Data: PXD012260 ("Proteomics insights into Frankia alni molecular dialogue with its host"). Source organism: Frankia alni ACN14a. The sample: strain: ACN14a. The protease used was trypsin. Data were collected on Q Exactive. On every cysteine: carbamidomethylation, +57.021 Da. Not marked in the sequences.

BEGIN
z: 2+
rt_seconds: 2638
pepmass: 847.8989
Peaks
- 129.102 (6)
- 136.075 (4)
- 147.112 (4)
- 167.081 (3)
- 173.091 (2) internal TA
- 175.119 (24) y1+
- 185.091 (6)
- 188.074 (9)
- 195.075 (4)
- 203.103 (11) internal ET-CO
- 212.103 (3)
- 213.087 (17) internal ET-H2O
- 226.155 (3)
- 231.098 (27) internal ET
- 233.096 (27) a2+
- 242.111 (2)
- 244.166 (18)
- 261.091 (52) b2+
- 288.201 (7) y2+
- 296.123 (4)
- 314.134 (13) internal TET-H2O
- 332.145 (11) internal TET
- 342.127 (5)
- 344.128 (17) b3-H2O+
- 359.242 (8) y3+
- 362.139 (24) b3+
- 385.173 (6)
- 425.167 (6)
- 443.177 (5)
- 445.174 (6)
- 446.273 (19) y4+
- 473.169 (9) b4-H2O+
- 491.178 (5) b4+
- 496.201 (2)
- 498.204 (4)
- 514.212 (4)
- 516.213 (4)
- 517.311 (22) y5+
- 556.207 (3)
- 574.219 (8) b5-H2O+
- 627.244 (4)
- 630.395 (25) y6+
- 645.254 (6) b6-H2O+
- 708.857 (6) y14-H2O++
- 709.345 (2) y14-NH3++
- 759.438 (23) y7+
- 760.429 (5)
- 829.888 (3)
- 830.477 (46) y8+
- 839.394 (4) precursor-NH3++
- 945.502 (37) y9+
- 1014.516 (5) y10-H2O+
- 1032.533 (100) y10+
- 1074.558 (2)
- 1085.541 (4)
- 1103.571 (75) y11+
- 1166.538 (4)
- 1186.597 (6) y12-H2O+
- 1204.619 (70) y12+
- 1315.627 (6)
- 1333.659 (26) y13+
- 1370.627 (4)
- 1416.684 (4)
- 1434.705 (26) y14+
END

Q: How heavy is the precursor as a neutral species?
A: 1693.783 Da, i.e. (m/z − 1.00728) × 2.

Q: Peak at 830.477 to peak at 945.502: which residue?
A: The gap is 115.025, which matches aspartate (D), residue mass 115.027.

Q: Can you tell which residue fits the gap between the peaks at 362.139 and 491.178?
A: A difference of 129.039 is observed; it matches glutamate (E), residue mass 129.043.

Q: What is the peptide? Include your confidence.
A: METETASDAELASALR
Estimated probability: 99%

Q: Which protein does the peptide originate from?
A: MarR-family transcriptional regulator (FRAAL0115, Q0RUE5), residues 62 to 77.

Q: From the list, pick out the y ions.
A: y1, y2, y3, y4, y5, y6, y7, y8, y9, y10, y11, y12, y13 and y14.